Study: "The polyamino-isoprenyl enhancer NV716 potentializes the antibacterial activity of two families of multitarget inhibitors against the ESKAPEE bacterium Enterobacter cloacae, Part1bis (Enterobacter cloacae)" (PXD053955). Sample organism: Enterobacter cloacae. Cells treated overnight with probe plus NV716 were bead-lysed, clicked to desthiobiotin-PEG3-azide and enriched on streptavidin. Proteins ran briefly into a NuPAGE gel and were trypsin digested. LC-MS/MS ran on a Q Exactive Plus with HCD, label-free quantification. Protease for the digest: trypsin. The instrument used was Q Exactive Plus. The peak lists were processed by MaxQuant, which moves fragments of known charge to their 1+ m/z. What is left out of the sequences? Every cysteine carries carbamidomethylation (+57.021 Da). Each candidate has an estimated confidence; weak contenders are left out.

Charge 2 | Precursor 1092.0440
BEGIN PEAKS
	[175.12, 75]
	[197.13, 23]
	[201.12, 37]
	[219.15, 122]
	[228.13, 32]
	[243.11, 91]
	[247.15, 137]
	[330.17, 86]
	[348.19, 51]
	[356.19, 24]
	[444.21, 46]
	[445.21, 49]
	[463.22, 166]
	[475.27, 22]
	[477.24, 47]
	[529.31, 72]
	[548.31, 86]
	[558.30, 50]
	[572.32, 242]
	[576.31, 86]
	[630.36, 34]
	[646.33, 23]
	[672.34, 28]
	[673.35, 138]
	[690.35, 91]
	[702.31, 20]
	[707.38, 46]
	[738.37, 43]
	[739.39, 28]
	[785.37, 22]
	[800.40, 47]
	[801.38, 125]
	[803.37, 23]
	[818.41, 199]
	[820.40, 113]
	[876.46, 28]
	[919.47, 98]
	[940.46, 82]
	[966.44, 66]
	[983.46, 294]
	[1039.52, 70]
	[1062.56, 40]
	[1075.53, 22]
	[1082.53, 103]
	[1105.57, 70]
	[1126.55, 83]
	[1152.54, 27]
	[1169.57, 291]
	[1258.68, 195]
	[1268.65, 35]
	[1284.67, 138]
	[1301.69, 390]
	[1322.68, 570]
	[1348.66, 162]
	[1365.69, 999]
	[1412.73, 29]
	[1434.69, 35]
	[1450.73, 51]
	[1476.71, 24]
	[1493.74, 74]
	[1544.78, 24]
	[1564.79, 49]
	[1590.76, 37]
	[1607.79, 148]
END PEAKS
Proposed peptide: FVTDLNQPVSVYM(ox)TPK(carb)ER
Est. probability: 90%
Modified residues: oxidation on M13 and carbamylation on K16 | Molecular formula: C96H151N25O31S | Precursor error: +0.3 ppm | Intensity explained: 76% | Cleavages seen: 16 of 17 | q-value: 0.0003 | From protein: Inosine-5'-monophosphate dehydrogenase (guaB, A0A330EP11) | Protein positions: 141-158 | Taxon: Enterobacter cloacae
Peak annotations: 175.12 is y1+; 197.13 is int PV; 201.12 is int VT; 219.15 is a2+; 228.13 is int LN; 243.11 is int NQ; 247.15 is b2+; 330.17 is int TDL; 348.19 is b3+; 356.19 is int LNQ; 444.21 is int TDLN; 445.21 is b4-H2O+; 463.22 is b4+; 475.27 is y3+; 548.31 is a5+; 558.30 is b5-H2O+; 572.32 is y4+; 576.31 is b5+; 672.34 is b6-H2O+; 673.35 is y5+; 690.35 is b6+; 738.37 is y12-H2O++; 800.40 is b7-H2O+; 801.38 is b7-NH3+; 803.37 is y6-NH3+; 818.41 is b7+; 820.40 is y6+; 919.47 is y7-CH4SO+; 940.46 is b16++; 966.44 is y7-NH3+; 983.46 is y7+; 1082.53 is y8+; 1105.57 is y9-CH4SO+; 1152.54 is y9-NH3+; 1169.57 is y9+; 1268.65 is y10+; 1301.69 is y11-CH4SO+; 1348.66 is y11-NH3+; 1365.69 is y11+; 1476.71 is y12-NH3+; 1493.74 is y12+; 1590.76 is y13-NH3+; 1607.79 is y13+